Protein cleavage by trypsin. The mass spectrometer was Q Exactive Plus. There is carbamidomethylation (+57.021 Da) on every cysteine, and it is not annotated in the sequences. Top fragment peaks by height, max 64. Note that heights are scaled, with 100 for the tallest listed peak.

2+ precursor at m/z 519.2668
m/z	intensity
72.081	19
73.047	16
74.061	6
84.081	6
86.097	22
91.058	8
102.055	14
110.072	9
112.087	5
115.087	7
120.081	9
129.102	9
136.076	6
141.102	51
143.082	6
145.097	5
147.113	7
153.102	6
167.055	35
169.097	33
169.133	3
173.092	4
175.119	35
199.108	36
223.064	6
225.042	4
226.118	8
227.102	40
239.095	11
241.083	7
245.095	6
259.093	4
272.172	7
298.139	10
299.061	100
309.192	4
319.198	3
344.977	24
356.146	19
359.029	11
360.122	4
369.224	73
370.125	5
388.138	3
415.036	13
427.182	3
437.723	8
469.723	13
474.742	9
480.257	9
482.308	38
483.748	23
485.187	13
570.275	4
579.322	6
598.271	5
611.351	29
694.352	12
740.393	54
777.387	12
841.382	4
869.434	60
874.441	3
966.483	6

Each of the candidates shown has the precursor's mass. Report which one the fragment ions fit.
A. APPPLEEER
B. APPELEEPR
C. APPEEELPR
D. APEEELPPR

Option D. The number of matched b and y ions is 5 for A, 6 for B, 6 for C and 12 for D.

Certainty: confident, 99%
Peak assignments:
mz,ion
86.097,immonium L/I
102.055,immonium E
112.087,immonium R-NH3
141.102,a2
169.097,b2
175.119,y1
199.108,internal PE-CO
227.102,internal PE
241.083,internal EE-H2O
259.093,internal EE
272.172,y2
298.139,b3
356.146,internal PEE
369.224,y3
370.125,internal EEE-H2O
388.138,internal EEE
427.182,b4
474.742,y8-H2O 2+
482.308,y4
483.748,y8 2+
485.187,internal PEEE
598.271,internal PEEEL
611.351,y5
740.393,y6
869.434,y7
966.483,y8